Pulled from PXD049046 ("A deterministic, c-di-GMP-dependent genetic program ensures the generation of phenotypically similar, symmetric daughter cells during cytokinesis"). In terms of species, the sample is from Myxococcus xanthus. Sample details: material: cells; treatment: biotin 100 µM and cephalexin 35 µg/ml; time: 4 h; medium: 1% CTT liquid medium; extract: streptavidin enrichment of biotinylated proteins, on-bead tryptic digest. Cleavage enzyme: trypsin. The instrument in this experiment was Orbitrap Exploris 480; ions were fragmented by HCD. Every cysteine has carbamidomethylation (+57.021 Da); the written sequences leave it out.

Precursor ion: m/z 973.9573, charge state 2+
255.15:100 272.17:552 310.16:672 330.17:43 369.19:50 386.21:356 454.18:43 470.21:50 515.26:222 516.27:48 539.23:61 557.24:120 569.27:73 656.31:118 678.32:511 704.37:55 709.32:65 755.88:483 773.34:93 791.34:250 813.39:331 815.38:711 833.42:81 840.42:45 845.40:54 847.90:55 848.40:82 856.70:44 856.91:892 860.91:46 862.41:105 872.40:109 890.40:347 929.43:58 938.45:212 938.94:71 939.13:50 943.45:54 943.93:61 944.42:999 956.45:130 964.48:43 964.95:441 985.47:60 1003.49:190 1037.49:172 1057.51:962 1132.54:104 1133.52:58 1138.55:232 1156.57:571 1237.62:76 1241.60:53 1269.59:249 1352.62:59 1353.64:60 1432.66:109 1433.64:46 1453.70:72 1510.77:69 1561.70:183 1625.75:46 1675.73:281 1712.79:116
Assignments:
  272.17 y2 +PR
  386.21 y3 +N
  515.26 y4 +E
  678.32 y5 +Y
  815.38 y6 +H
  944.42 y7 +E
  1057.51 y8 +I
  1156.57 y9 +V
  755.88 y10++ +K[+226.0776]
  1625.75 y11 +D
  813.39 y11++
  1712.79 y12 +S
  856.91 y12++
  938.45 y13++ +Y
  791.34 b5
  890.40 b6 +V
  1003.49 b7 +I
  1132.54 b8 +E
  1269.59 b9 +H
  1432.66 b10 +Y
  1561.70 b11 +E
  1675.73 b12 +N
  255.15 y2-NH3
  369.19 y3-NH3
  1138.55 y9-H2O
  847.90 y12-H2O++
  848.40 y12-NH3++
  929.43 y13-H2O++
  773.34 b5-H2O
  872.40 b6-H2O
  862.41 a6
  1241.60 a9
  964.95 p-H2O++
  470.21 int(DK[+226.0776])
  539.23 int(SDK[+226.0776]-H2O)
  557.24 int(SDK[+226.0776])
  569.27 int(DK[+226.0776]V)
  656.31 int(SDK[+226.0776]V)
Candidates:
1. AYSDK[+226.0776]VIEHYENPR 90%
PTMs: biotinylation on K5
Chemical formula: C86H127N23O27S
Precursor error: +0.4 ppm
Explained intensity: 82%
Bonds covered: 12 of 13
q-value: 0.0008
Source protein: Iron-sulfur cluster assembly scaffold protein IscU (iscU, A0A4Y6DLI8)
Taxon: Myxococcus xanthus
Neutral mass: 1945.900 Da
Stretches of unproven order: P13-R14